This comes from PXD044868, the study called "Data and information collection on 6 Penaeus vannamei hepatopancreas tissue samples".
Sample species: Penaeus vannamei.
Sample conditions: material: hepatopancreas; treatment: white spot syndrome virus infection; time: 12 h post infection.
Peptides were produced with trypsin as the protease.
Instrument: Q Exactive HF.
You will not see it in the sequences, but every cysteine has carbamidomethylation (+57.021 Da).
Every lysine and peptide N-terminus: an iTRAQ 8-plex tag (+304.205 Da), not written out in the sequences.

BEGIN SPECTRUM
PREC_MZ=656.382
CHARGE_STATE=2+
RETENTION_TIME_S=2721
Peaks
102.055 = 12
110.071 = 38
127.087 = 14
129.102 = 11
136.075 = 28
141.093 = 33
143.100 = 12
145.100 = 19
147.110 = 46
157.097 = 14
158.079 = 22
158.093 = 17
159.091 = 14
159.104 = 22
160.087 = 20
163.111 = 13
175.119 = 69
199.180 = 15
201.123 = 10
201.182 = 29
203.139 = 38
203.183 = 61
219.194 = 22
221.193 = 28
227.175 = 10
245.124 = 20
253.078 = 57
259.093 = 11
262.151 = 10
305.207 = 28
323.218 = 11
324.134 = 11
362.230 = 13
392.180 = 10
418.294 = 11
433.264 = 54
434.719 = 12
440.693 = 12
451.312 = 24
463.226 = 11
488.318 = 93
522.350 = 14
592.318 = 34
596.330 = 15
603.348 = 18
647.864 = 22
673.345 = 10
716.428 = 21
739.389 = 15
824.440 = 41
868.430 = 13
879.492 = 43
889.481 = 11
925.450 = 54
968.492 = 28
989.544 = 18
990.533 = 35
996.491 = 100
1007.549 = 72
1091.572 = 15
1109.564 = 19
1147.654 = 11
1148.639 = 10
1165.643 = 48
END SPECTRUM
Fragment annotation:
175.119,y1
262.151,y2
488.318,y4
603.348,y5
716.428,y6
879.492,y7
433.264,b1
596.330,b2
824.440,b4
158.093,y1-17
245.124,y2-17
647.864,p-17(2+)
392.180,YLD internal
136.075,immonium Y
First choice: QYLDLLSR
Match confidence: 99%
Close rivals: none in contention
Modifications: only the fixed ones
Molecular formula: C52[13C]7H98N15[15N]O17
Calculated mass: 1310.7501 Da
Bond coverage: 6 of 7
Source protein: Putative leucine-rich glioma-inactivated protein 1-like (C7M84_006289, A0A3R7MFS1)
Residues: 123-130
Species: Penaeus vannamei
Termini: one end was not made by the enzyme